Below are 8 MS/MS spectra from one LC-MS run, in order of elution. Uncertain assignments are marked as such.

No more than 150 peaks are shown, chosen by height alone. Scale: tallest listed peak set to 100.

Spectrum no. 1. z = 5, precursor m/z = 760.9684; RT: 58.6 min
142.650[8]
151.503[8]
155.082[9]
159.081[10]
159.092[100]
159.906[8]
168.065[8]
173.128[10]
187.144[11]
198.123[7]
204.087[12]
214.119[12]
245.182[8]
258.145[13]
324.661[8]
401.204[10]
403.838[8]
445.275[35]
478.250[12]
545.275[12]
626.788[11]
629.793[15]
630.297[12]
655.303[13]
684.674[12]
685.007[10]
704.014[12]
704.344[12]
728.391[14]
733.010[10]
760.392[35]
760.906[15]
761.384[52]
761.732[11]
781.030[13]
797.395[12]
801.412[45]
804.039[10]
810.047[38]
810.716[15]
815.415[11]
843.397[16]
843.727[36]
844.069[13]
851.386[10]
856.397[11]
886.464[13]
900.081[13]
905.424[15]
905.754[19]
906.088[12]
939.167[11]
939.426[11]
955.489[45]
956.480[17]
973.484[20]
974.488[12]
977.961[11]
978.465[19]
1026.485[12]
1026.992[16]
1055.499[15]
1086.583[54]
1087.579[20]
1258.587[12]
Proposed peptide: KPGSSGTLSASIWTSGSSGPGSASTRHPGSSEPGSDGLQK with an M+1 precursor
Confidence: probable
Also possible: none in contention
Identified fragments: 159.09 (imm(W)) | 1086.58 (b12) | 801.41 (y8) | 955.49 (b11-18) | 843.73 (y27(3+) isotope) | 445.28 (y4) | 1087.58 (b12 isotope) | 973.48 (b11) | 905.75 (y28(3+) isotope) | 978.47 (y20(2+) isotope) | 956.48 (b11-17) | 1026.99 (y21(2+) isotope) | 843.40 (y27(3+)) | 905.42 (y28(3+)) | 629.79 (y13(2+)) | 728.39 (b8) | 258.15 (y2-17) | 886.46 (b10) | 1258.59 (y13) | 906.09 (y28(3+) 2nd isotope) | 974.49 (b11 isotope) | 630.30 (y13(2+) isotope) | 684.67 (y21(3+)) | 478.25 (b11-18(2+)) | 1026.49 (y21(2+)) | 815.42 (b9) | 977.96 (y20(2+)) | 401.20 (y8(2+)) | 685.01 (y21(3+) isotope) | 155.08 (int. PG)

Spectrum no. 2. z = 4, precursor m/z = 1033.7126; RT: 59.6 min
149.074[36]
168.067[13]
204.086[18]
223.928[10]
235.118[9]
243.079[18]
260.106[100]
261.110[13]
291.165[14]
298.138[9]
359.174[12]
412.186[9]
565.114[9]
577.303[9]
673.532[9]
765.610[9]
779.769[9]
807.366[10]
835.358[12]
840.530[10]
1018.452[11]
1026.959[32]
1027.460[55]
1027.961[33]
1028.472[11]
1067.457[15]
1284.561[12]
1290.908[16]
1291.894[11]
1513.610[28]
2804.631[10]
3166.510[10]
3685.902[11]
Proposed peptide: MQVDQEEPHVEEQQQQLPAENKTESEEMETSQAGSK with an M+3 precursor
Confidence: possible
Also possible: none in contention
Identified fragments: 260.11 (b2) | 1027.46 (y19(2+) isotope) | 1027.96 (y19(2+) 2nd isotope) | 1026.96 (y19(2+)) | 1513.61 (y14) | 243.08 (b2-17) | 1067.46 (y10) | 291.17 (y3) | 261.11 (b2 isotope) | 359.17 (b3) | 1018.45 (y19-17(2+)) | 1028.47 (y19(2+) 3rd isotope) | 298.14 (int. PAE) | 577.30 (y6) | 235.12 (int. PH)

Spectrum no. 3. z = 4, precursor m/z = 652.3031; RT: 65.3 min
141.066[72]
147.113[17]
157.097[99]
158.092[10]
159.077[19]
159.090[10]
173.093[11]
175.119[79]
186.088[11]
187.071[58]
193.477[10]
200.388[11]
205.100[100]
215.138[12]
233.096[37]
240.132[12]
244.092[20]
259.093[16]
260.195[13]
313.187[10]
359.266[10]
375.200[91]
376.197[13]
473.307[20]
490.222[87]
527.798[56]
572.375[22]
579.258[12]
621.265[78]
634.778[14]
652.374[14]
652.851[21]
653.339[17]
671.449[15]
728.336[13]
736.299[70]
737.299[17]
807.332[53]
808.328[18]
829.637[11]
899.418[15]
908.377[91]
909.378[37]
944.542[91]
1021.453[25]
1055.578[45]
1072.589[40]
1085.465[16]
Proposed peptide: ADQGAERPEMKEEILTADMDAER with an M+1 precursor
Confidence: confident
Also possible: none in contention
Identified fragments: 375.20 (y3) | 908.38 (y8) | 490.22 (y4) | 175.12 (y1) | 621.27 (y5) | 736.30 (y6) | 187.07 (b2) | 807.33 (y7) | 909.38 (y8 isotope) | 1021.45 (y9) | 244.09 (int. DQ) | 159.08 (a2) | 808.33 (y7 isotope) | 737.30 (y6 isotope) | 259.09 (int. EE) | 1085.47 (b10) | 728.34 (b7) | 215.14 (int. LT) | 186.09 (int. QG) | 173.09 (int. TA) | 158.09 (y1-17)

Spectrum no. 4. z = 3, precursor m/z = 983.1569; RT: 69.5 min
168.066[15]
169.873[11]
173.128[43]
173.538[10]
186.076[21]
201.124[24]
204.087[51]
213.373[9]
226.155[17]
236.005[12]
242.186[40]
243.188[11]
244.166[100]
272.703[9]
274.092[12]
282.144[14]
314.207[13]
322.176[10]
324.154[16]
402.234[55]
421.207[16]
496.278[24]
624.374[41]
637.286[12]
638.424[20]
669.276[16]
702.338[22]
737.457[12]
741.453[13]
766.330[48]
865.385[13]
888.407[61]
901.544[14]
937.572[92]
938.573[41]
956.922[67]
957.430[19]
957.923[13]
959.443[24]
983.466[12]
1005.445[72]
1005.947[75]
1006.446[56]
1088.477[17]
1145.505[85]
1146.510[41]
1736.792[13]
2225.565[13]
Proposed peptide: SILKPTTPVPPPESEEVGEAGEGQDSAPK with an M+1 precursor
Confidence: probable
Also possible: none in contention
Identified fragments: 244.17 (y2) | 937.57 (b9) | 1145.51 (y12) | 1005.95 (y20(2+) isotope) | 1005.45 (y20(2+)) | 956.92 (y19(2+)) | 888.41 (y9) | 1006.45 (y20(2+) 2nd isotope) | 402.23 (y4) | 173.13 (a2) | 938.57 (b9 isotope) | 1146.51 (y12 isotope) | 242.19 (int. LK) | 496.28 (int. PTTPV) | 959.44 (y10) | 201.12 (b2) | 702.34 (y7) | 957.43 (y19(2+) isotope) | 1088.48 (y11) | 226.16 (y2-18) | 421.21 (int. PPPE) | 324.15 (int. PPE) | 669.28 (int. PPESEE) | 957.92 (y19(2+) 2nd isotope) | 741.45 (b7) | 314.21 (b3) | 637.29 (int. PPPESE) | 243.19 (int. LK isotope)

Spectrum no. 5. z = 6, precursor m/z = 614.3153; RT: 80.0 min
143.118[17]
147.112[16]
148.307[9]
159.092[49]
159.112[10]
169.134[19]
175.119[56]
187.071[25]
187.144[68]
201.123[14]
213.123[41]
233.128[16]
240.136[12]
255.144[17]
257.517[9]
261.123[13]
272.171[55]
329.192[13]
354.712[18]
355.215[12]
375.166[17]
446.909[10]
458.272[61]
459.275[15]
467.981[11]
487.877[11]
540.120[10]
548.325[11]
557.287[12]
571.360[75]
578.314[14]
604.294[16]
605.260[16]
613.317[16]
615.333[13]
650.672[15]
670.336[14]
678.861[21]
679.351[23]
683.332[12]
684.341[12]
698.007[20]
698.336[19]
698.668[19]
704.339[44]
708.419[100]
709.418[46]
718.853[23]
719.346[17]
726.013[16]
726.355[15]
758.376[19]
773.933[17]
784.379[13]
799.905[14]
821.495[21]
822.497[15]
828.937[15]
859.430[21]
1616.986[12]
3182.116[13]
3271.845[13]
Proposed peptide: EGIPDARQATKTMQAHPYNTLGGSGNYLHLSVPR with an M+1 precursor
Confidence: probable
Also possible: none in contention
Identified fragments: 708.42 (y6) | 571.36 (y5) | 458.27 (y4) | 175.12 (y1) | 272.17 (y2) | 709.42 (y6 isotope) | 187.07 (b2) | 678.86 (y13(2+)) | 859.43 (b16-18(2+)) | 821.50 (y7) | 354.71 (y6(2+)) | 255.14 (y2-17) | 375.17 (int. PYN) | 233.13 (int. PY-28) | 822.50 (y7 isotope) | 459.28 (y4 isotope) | 799.91 (b15(2+)) | 670.34 (y13-17(2+)) | 578.31 (y10(2+)) | 201.12 (int. LS) | 261.12 (int. PY) | 355.22 (y6(2+) isotope)

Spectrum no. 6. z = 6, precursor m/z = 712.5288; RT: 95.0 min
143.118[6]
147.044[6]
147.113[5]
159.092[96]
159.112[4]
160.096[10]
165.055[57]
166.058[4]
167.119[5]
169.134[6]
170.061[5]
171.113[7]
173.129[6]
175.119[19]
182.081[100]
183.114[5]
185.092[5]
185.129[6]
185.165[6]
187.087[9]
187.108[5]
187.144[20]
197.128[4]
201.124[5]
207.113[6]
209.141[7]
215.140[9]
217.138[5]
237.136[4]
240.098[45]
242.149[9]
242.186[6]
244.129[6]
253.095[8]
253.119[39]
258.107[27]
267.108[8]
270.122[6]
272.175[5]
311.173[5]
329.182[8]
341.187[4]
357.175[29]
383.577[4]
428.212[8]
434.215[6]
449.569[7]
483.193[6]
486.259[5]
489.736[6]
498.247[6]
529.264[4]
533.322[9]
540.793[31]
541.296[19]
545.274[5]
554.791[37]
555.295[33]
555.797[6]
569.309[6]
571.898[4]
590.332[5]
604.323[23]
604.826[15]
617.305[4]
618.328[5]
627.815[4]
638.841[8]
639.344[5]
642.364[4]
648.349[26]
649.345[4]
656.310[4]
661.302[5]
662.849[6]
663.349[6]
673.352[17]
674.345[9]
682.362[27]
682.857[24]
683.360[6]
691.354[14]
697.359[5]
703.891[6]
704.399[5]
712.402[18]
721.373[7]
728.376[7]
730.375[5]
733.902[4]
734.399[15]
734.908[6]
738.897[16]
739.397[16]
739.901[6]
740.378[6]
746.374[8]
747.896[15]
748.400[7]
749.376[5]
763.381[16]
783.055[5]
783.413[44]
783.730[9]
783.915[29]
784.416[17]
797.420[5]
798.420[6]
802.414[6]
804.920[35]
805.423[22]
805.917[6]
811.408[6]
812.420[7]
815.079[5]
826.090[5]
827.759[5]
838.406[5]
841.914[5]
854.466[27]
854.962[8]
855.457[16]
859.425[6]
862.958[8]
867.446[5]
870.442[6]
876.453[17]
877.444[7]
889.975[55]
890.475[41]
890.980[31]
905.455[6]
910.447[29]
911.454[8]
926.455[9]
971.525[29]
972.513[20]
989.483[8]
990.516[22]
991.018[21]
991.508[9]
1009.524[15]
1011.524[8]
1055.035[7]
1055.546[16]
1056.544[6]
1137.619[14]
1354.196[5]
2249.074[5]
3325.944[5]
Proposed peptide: IQDAHRLHHVSSLAWLDEHTLVTTSHDASVKEWTIAY with an M+3 precursor
Confidence: confident
Also possible: none in contention
Identified fragments: 182.08 (y1) | 159.09 (imm(W)) | 783.41 (b14(2+)) | 253.12 (y2) | 554.79 (b9(2+)) | 555.30 (b9(2+) isotope) | 783.92 (b14(2+) isotope) | 357.18 (b3) | 971.53 (b8) | 910.45 (y7) | 682.36 (b12-18(2+)) | 604.32 (b10(2+)) | 990.52 (b17(2+)) | 991.02 (b17(2+) isotope) | 187.14 (int. TL-28) | 876.45 (b15(2+)) | 784.42 (b14(2+) 2nd isotope) | 763.38 (y20(3+)) | 738.90 (b13-18(2+)) | 739.40 (b13-18(2+) isotope) | 1009.52 (y8) | 604.83 (b10(2+) isotope) | 747.90 (b13(2+)) | 691.35 (b12(2+)) | 160.10 (imm(W) isotope) | 215.14 (int. TL) | 242.15 (b2) | 1011.52 (y18(2+)) | 267.11 (int. EH) | 638.84 (b11-18(2+)) | 428.21 (b4) | 329.18 (a3) | 911.45 (y7 isotope) | 748.40 (b13(2+) isotope) | 209.14 (int. HV-28) | 1055.04 (b18(2+)) | 721.37 (b6) | 185.13 (int. LA) | 739.90 (b13-18(2+) 2nd isotope) | 173.13 (int. SL-28) | 555.80 (b9(2+) 2nd isotope) | 867.45 (b15-18(2+)) | 201.12 (int. SL) | 783.06 (b20(3+)) | 545.27 (int. KEWT) | 486.26 (b8(2+)) | 639.34 (b11-18(2+) isotope) | 749.38 (b19(3+)) | 187.11 (int. VS) | 183.11 (int. SL-18) | 197.13 (int. TL-18) | 159.11 (int. VS-28) | 237.14 (int. HV)

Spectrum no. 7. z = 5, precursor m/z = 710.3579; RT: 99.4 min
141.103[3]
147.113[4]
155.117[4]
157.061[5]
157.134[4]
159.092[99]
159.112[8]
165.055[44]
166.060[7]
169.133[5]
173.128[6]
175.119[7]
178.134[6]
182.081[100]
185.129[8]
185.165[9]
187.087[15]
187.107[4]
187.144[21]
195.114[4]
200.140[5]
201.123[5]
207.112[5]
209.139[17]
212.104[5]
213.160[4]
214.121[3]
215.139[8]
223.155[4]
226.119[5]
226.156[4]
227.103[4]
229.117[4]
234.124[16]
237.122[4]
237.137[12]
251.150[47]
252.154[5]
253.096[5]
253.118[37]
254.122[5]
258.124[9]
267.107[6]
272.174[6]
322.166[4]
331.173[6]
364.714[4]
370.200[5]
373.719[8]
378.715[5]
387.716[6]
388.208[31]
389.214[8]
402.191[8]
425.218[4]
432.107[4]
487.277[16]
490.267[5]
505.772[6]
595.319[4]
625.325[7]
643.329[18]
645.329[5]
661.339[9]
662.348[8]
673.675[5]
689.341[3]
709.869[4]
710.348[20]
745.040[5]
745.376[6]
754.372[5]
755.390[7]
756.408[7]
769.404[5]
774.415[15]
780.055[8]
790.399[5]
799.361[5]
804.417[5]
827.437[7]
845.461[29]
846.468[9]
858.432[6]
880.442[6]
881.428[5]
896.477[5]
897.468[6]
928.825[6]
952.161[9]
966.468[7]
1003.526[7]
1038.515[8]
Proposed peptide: LHHVSSLAWLDEHTLVTTSHDASVKEWTIAY with an M+1 precursor
Confidence: probable
Also possible: none in contention
Identified fragments: 182.08 (y1) | 159.09 (imm(W)) | 251.15 (b2) | 253.12 (y2) | 388.21 (b3) | 845.46 (b8) | 187.14 (int. TL-28) | 643.33 (b6-18) | 487.28 (b4) | 774.42 (b7) | 846.47 (b8 isotope) | 661.34 (b6) | 258.12 (int. AW) | 185.17 (int. LV-28) | 662.35 (b6 isotope) | 185.13 (int. LA) | 215.14 (int. TL) | 389.21 (b3 isotope) | 159.11 (int. VS-28) | 756.41 (b7-18) | 173.13 (int. SL-28) | 331.17 (b6(2+)) | 267.11 (int. EH) | 387.72 (b7(2+)) | 370.20 (b3-18) | 201.12 (int. SL) | 378.72 (b7-18(2+)) | 252.15 (b2 isotope) | 754.37 (b13-18(2+)) | 254.12 (y2 isotope) | 223.16 (a2) | 187.11 (int. VS) | 229.12 (int. LD) | 157.13 (int. LA-28) | 213.16 (int. LV) | 322.17 (b6-18(2+))

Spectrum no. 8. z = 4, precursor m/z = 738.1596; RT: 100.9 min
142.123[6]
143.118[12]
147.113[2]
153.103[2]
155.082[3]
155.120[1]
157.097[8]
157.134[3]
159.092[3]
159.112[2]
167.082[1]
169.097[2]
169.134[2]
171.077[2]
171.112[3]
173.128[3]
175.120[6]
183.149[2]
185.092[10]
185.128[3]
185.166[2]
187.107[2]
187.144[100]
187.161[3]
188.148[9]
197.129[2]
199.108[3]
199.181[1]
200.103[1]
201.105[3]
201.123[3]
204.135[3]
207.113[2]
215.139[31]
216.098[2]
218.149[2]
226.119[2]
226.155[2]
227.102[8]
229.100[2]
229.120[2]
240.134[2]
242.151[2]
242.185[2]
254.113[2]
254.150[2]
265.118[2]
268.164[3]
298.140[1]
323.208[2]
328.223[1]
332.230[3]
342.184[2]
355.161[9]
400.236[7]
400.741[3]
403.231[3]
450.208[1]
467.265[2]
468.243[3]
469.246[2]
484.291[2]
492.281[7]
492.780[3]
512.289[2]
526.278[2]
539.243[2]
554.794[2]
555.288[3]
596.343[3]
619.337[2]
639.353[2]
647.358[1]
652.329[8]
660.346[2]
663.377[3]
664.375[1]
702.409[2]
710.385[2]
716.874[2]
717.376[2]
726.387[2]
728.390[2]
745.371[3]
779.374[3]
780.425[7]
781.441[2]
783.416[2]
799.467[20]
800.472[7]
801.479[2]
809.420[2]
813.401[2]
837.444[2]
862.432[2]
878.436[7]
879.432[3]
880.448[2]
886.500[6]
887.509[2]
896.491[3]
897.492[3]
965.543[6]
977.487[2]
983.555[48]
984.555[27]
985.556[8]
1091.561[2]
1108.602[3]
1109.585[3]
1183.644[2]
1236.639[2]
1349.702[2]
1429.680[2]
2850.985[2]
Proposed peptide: TILGPMLLDRPLDGATTSLPSPEQLKGK with an M+1 precursor
Confidence: probable
Also possible: none in contention
Identified fragments: 187.14 (a2) | 983.56 (y9) | 215.14 (b2) | 984.56 (y9 isotope) | 799.47 (y7) | 143.12 (int. LG-28) | 185.09 (int. PS) | 188.15 (a2 isotope) | 355.16 (int. PEQ) | 157.10 (int. PS-28) | 227.10 (int. PE) | 652.33 (int. PSPEQL) | 985.56 (y9 2nd isotope) | 400.24 (y7(2+)) | 492.28 (y9(2+)) | 800.47 (y7 isotope) | 886.50 (y8) | 965.54 (y9-18) | 204.14 (y2) | 201.12 (int. SL) | 596.34 (int. PEQLK) | 155.08 (int. GP) | 199.11 (int. PE-28) | 492.78 (y9(2+) isotope) | 400.74 (y7(2+) isotope) | 201.11 (int. PM-28) | 171.11 (int. LG) | 468.24 (int. PEQL) | 268.16 (int. LGP) | 173.13 (int. SL-28) | 332.23 (y3) | 801.48 (y7 2nd isotope) | 229.10 (int. PM) | 539.24 (int. PSPEQ) | 187.11 (y2-17) | 147.11 (y1) | 887.51 (y8 isotope) | 242.15 (int. QL) | 229.12 (int. LD) | 702.41 (y6) | 242.19 (int. LK) | 469.25 (int. PEQL isotope) | 342.18 (int. PML) | 197.13 (b2-18) | 167.08 (int. PS-18) | 328.22 (b3)

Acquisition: Material from Equus caballus was analysed. Plasma lysed in Na2CO3 with inhibitors, sonicated, urea/thiourea denatured, reduced (DTT), alkylated (iodoacetamide), Lys-C/trypsin digested, lipids precipitated with formic acid, desalted; processed in batches of 12; LC-MS/MS on Orbitrap (Exactive Plus / Exploris 480). Proteins were digested with trypsin. MS/MS fragmentation: HCD.